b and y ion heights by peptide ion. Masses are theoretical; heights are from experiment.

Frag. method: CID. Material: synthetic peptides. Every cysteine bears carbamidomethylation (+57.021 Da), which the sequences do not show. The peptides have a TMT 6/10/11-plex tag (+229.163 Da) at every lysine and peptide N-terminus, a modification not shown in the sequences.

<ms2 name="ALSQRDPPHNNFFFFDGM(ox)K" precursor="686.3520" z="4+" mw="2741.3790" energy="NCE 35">
<x>262.159 290.670 348.183 376.276 411.230 421.718 449.244 450.759 487.258 495.252 499.285 501.323 523.311 536.281 547.811 568.786 580.333 582.615 585.304 614.966 616.341 629.382 634.327 642.320 653.308 695.360 699.342 721.692 730.384 740.699 777.039 789.711 803.918 824.893 842.428 873.419 877.452 900.510 921.945 950.986 989.496 1024.521 1082.034 1110.545 1136.565</x>
<ab>2 4 2 20 1 7 4 68 11 8 2 1 8 40 2 2 29 1 67 3 9 3 100 3 3 18 2 80 2 25 1 27 6 6 18 1 14 4 18 35 11 12 10 3 5</ab>
<ion>"y2^2" "y3^2" "y4^2" "y1" "b9^3" "y5^2" "b10^3" "b6^2" "b11^3" "y6^2" "b7^2" "b3" "y2" "b12^3" "b8^2" "y7^2" "y3" "y12^3" "b13^3" "y13^3" "b9^2" "b4" "b14^3" "y8^2" "y14^3" "y4" "y9^2" "b16^3" "b11^2" "b17^3" "y17^3" "b18^3" "b12^2" "y11^2" "y5" "y12^2" "b13^2" "b6" "y13^2" "b14^2" "y6" "b15^2" "b16^2" "b17^2" "y7"</ion>
</ms2>

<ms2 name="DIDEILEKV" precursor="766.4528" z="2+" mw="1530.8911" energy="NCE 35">
<x>345.197 458.281 475.344 573.308 604.387 702.351 707.913 717.471 815.435 830.555 928.519 959.597 1057.562 1074.624 1187.708</x>
<ab>26 11 39 100 24 41 91 85 31 29 25 83 38 31 22</ab>
<ion>"b1" "b2" "y2" "b3" "y3" "b4" "b8^2" "y4" "b5" "y5" "b6" "y6" "b7" "y7" "y8"</ion>
</ms2>

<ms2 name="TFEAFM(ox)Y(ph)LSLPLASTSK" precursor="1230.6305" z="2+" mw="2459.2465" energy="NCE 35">
<x>376.276 463.308 478.286 564.355 607.329 651.387 678.366 722.425 744.899 818.417 825.434 835.509 891.951 927.470 932.561 972.470 991.991 1045.646 1065.525 1132.677 1215.500 1245.762 1328.583 1415.616 1488.791 1528.700 1625.752 1635.827 1738.836 1782.895 1809.874 1853.932 1982.975</x>
<ab>8 5 4 5 14 13 11 11 2 2 15 3 4 3 100 6 2 15 12 33 10 10 15 7 4 18 1 4 4 4 6 4 1</ab>
<ion>"y1" "y2" "b2" "y3" "b3" "y4" "b4" "y5" "y11^2" "y12^2" "b5" "y6" "y13^2" "y14^2" "y7" "b6" "y15^2" "y8" "y16^2" "y9" "b7" "y10" "b8" "b9" "y11" "b10" "b11" "y12" "b12" "y13" "b13" "y14" "y15"</ion>
</ms2>

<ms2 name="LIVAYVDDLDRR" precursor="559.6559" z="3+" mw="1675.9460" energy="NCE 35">
<x>166.114 175.119 223.627 280.169 331.220 337.683 343.254 446.247 456.338 526.262 555.407 611.315 626.444 667.857 674.358 751.924 789.507 888.576 1003.603 1118.630 1231.714 1346.740</x>
<ab>100 16 4 81 12 99 10 4 25 6 3 7 62 15 8 46 47 13 45 36 2 92</ab>
<ion>"y2^2" "y1" "y3^2" "y4^2" "y2" "y5^2" "b1" "y3" "b2" "y8^2" "b3" "y10^2" "b4" "y11^2" "y5" "b11^2" "b5" "b6" "b7" "b8" "b9" "b10"</ion>
</ms2>